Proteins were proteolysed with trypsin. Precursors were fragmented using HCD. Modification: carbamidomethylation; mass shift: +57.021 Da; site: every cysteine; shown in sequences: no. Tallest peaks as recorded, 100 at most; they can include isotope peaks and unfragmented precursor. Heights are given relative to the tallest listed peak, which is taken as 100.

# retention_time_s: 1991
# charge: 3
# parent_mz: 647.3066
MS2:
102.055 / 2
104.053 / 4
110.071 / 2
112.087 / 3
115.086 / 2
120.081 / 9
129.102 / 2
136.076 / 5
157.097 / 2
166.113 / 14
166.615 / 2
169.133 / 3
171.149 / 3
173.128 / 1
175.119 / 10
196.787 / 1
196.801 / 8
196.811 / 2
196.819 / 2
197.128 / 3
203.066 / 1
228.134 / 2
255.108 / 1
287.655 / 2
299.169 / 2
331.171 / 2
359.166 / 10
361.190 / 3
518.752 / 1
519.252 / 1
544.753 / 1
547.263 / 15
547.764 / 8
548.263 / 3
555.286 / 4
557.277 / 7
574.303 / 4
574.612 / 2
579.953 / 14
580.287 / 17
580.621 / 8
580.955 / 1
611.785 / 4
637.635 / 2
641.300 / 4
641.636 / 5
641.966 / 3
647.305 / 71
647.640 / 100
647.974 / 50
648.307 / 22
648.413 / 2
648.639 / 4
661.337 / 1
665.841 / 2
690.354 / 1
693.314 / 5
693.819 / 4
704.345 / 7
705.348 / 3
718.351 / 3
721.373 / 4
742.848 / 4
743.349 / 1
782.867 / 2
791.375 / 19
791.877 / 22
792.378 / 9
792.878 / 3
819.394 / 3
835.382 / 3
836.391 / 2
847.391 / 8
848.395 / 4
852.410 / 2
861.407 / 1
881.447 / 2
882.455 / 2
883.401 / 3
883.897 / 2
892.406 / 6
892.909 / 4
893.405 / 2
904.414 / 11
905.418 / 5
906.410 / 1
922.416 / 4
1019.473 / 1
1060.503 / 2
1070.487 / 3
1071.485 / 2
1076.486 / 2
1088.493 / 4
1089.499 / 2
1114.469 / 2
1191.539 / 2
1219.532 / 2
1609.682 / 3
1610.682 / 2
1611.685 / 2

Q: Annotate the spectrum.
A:
647.640  precursor+++ M+1
647.305  precursor+++
647.974  precursor+++ M+2
648.307  precursor+++ M+3
791.877  y14++ M+1
791.375  y14++
580.287  y15+++ M+1
547.263  y10++
166.113  y2++
579.953  y15+++
904.414  b8
175.119  y1
359.166  b3
792.378  y14++ M+2
120.081  imm F
547.764  y10++ M+1
580.621  y15+++ M+2
847.391  b7
704.345  y6-NH3
557.277  y5-NH3
905.418  b8 M+1
693.314  y12++
641.636  precursor-H2O+++ M+1
136.076  imm Y
641.300  precursor-H2O+++
1088.493  b10
555.286  b5
693.819  y12++ M+1
574.303  y5
848.395  b7 M+1
742.848  y13++
721.373  y6
922.416  y8-NH3
104.053  imm M
611.785  y11++
361.190  y6++
1070.487  b10-H2O
718.351  b6
112.087  imm R-NH3
1609.682  b15
641.966  precursor-H2O+++ M+2
883.401  b16++
792.878  y14++ M+3
197.128  PV internal
705.348  y6-NH3 M+1
819.394  a7
835.382  y7-NH3
169.133  PV-CO internal
548.263  y10++ M+2
1219.532  b11
331.171  a3
1089.499  b10 M+1
1610.682  b15 M+1
883.897  b16++ M+1
782.867  y14-NH3++
166.615  y2++ M+1
1060.503  a10
287.655  y5++
1076.486  y10-NH3
852.410  y7
836.391  y7-NH3 M+1
102.055  imm E
1611.685  b15 M+2
1071.485  b10-H2O M+1
1191.539  a11
580.955  y15+++ M+3
203.066  b2
518.752  y9++
544.753  b10++
690.354  a6
519.252  y9++ M+1
743.349  y13++ M+1
1019.473  y9-NH3

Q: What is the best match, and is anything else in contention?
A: SDRPVYEGPSMFGGERR
Est. probability: 99%